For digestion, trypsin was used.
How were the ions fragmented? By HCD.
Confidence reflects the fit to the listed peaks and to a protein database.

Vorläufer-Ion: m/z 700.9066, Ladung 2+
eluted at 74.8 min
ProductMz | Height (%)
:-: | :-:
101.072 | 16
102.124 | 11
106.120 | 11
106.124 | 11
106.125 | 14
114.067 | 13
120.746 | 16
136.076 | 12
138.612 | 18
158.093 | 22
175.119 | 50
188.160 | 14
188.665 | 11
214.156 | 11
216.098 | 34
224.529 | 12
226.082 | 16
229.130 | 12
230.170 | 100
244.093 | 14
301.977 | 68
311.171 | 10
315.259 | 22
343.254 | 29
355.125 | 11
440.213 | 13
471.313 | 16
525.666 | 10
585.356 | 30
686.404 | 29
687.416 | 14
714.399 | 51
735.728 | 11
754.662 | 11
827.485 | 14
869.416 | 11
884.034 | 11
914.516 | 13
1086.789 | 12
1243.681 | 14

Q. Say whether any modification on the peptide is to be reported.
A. Yes, specifically a TMT 6/10/11-plex tag on the N-terminus.

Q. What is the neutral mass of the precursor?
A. With 1.00728 as the proton mass, (m/z − 1.00728) × 2 = 1399.799 Da.

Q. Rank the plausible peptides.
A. [TMT6plex]-LQNEISQIAR
Certainty: 0.99

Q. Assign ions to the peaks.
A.
ion	m/z
tag ion	230.170
b4	714.399
y1	175.119
b3	585.356
a4	686.404
b1	343.254
y1-NH3	158.093
a1	315.259
imm. Q	101.072
b2	471.313
b5	827.485
y6	687.416
b6	914.516
y2-NH3	229.130